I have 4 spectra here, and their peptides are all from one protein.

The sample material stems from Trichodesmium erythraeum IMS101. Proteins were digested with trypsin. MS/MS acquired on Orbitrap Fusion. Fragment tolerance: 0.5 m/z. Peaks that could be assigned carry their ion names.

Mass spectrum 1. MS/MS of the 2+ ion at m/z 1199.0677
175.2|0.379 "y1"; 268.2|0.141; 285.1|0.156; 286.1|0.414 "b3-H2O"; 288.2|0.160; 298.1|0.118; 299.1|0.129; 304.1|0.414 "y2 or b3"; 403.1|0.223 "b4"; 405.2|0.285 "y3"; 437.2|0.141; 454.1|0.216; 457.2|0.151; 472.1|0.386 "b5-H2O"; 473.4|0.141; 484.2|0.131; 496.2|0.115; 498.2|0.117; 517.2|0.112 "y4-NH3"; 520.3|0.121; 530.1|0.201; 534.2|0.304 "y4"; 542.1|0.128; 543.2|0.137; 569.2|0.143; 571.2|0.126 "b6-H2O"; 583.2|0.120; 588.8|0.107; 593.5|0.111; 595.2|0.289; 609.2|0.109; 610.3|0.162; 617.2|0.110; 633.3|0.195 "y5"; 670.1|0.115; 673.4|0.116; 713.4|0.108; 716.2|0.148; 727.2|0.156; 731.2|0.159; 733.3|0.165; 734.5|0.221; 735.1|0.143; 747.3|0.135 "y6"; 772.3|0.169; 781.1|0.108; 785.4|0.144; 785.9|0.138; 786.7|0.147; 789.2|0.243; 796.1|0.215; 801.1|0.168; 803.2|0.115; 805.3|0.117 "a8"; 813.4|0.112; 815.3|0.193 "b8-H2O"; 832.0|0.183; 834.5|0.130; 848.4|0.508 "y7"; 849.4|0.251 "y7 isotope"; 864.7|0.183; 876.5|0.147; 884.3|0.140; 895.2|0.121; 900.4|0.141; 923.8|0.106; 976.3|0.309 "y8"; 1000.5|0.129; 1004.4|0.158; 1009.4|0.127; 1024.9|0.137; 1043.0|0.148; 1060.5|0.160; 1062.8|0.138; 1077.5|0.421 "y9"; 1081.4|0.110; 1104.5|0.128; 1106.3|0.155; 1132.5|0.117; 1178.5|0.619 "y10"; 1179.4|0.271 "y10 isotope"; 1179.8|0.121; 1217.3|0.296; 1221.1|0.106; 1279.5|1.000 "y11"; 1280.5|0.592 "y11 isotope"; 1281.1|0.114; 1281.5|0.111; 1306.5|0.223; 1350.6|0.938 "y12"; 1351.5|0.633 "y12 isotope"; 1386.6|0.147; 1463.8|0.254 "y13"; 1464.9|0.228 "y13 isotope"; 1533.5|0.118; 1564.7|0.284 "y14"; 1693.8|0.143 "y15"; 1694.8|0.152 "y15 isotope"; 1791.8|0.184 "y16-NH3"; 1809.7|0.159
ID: SSEVSVDETLATTTQTNVETER, highly likely, 95%

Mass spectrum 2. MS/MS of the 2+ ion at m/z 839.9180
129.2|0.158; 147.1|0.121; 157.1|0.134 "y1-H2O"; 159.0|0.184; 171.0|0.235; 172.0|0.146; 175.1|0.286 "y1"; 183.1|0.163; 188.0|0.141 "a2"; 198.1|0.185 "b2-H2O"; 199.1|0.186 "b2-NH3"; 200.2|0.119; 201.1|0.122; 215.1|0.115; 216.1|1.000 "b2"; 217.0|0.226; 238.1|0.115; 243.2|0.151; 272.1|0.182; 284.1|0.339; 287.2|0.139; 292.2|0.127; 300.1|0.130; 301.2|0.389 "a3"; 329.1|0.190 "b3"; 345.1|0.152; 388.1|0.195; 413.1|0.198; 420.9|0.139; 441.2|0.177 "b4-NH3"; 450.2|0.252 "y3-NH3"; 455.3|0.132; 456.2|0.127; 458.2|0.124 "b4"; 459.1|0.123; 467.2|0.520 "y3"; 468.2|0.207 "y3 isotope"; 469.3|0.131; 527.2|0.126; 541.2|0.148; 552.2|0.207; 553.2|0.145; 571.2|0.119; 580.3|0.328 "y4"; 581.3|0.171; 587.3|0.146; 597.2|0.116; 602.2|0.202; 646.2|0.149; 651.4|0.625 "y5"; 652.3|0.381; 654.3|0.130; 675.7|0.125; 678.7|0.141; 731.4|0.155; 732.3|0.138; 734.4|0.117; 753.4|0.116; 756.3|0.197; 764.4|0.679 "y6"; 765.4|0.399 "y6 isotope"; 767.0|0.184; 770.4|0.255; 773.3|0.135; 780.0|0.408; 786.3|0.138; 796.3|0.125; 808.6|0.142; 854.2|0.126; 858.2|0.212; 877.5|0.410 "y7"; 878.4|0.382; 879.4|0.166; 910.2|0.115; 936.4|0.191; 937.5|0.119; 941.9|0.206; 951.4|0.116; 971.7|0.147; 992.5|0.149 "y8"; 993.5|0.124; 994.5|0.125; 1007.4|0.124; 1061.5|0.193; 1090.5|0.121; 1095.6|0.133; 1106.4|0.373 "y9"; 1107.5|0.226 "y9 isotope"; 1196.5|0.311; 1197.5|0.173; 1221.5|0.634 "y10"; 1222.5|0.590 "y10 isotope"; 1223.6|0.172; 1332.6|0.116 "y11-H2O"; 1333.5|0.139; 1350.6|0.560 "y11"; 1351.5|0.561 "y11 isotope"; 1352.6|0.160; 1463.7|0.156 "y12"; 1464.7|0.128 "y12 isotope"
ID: TNIEDNDIIAIYER, almost certain, 99%

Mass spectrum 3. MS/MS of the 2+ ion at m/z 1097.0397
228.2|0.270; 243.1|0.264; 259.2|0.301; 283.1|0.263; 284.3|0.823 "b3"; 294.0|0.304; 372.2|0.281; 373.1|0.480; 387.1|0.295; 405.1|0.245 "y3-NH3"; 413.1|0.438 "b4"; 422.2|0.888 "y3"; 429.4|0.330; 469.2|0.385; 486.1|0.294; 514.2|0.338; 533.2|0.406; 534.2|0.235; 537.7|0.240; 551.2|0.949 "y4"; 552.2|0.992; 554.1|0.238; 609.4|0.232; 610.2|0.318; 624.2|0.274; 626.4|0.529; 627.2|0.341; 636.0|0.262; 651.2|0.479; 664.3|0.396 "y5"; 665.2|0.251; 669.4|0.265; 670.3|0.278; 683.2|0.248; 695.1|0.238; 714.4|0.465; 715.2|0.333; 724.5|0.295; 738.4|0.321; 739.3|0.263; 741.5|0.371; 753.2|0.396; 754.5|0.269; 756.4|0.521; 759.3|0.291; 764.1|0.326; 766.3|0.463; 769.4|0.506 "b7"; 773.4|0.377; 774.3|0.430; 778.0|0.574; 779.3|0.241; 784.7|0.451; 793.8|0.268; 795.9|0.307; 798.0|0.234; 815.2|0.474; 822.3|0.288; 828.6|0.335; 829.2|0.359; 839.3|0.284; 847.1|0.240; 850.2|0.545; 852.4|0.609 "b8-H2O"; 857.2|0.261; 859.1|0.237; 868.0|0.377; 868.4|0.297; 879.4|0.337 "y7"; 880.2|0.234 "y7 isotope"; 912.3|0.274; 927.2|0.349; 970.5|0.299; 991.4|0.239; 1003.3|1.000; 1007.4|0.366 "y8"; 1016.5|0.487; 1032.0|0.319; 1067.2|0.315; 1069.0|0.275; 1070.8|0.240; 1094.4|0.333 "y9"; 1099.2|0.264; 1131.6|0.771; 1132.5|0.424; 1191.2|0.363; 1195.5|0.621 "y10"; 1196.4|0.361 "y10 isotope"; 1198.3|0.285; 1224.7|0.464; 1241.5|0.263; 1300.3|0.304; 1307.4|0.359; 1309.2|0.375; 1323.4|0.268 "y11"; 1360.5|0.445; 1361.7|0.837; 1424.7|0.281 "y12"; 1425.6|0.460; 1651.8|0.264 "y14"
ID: VALEENLTQTSQTNIEM(ox)QK, almost certain, 99%

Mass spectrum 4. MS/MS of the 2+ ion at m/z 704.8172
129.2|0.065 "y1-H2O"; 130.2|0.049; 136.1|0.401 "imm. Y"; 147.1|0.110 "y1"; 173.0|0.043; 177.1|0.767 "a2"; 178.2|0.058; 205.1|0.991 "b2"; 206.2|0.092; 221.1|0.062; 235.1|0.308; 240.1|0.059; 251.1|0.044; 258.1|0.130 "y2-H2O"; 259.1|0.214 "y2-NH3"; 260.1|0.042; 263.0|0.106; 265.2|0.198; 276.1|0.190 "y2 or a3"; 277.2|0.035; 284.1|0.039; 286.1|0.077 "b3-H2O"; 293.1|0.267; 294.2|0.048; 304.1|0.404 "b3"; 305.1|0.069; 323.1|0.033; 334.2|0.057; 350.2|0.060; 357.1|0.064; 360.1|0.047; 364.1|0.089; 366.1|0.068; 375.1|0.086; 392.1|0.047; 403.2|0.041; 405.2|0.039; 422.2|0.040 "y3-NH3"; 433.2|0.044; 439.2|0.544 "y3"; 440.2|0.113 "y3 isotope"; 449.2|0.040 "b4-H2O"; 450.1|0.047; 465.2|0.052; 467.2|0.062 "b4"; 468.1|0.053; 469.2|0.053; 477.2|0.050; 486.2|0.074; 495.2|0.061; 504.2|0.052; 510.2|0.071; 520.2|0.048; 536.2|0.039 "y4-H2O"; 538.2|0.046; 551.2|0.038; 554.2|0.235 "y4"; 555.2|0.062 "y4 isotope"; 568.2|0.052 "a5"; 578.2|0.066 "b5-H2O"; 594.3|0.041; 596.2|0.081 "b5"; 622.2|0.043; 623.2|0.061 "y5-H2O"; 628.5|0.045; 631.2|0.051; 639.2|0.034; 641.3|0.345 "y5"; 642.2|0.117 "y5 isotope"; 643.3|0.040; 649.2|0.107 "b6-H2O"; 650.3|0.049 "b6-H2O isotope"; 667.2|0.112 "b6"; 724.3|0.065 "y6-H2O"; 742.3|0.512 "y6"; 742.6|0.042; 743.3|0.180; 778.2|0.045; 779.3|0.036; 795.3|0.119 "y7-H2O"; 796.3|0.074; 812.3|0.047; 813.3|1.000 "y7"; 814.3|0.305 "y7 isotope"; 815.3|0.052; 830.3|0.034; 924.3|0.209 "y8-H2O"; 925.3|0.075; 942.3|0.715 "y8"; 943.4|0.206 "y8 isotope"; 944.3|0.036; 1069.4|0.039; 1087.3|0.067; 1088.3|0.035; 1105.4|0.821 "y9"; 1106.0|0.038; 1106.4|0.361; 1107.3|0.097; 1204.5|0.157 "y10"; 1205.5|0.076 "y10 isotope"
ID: GFVYEATSDYEK, almost certain, 99%

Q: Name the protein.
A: Tetratricopeptide TPR_2 (Tery_3314, Q10ZA6).

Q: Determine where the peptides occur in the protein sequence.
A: TNIEDNDIIAIYER (6-19), GFVYEATSDYEK (122-133), VALEENLTQTSQTNIEMQK (190-208), SSEVSVDETLATTTQTNVETER (426-447).

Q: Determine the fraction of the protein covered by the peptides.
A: The peptides cover 67 of the 1240 residues, i.e. 5%.